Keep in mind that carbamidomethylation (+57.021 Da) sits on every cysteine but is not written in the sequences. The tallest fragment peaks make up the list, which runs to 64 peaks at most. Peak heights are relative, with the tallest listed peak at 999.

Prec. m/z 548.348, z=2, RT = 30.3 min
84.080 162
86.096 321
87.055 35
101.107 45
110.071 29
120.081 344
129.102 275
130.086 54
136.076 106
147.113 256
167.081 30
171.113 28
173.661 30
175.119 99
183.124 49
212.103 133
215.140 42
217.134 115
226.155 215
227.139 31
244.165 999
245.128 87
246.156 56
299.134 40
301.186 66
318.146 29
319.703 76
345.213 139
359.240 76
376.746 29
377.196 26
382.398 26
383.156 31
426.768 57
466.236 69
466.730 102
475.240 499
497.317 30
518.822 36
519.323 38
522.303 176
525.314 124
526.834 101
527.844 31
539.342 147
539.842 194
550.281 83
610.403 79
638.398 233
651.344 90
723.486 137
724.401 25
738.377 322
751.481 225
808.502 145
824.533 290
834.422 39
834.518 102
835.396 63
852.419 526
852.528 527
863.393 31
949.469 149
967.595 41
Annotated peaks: y1 (147.113), y2 (244.165), y3 (345.213), b1 (183.124), b4 (525.314), b5 (638.398), b5 2+ (319.703), b6 (751.481), b7 (852.528), b7 2+ (426.768), y1-H2O (129.102), y1-NH3 (130.086), y2-H2O (226.155), y2-NH3 (227.139), b7-H2O (834.518), a4 (497.317), a5 (610.403), a6 (723.486), a7 (824.533), p-H2O 2+ (539.342), int(IT) (215.140), K-NH3 immonium (84.080), L/I immonium (86.096), K immonium (101.107), p-H2O 2+ 13C (539.842)
Putative peptide: (+26.02)-RTQIIITPK 0.40

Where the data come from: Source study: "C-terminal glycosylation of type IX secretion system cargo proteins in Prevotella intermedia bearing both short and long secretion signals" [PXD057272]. organism=Prevotella intermedia ATCC 25611 = DSM 20706. Recorded for this sample: strain: ATCC 25611; medium: brain-heart infusion and tryptic soy broth with hemin, vitamin K and cysteine; time: 24 h growth. Peptides were produced with trypsin as the protease. Acquisition instrument: Orbitrap Fusion Lumos.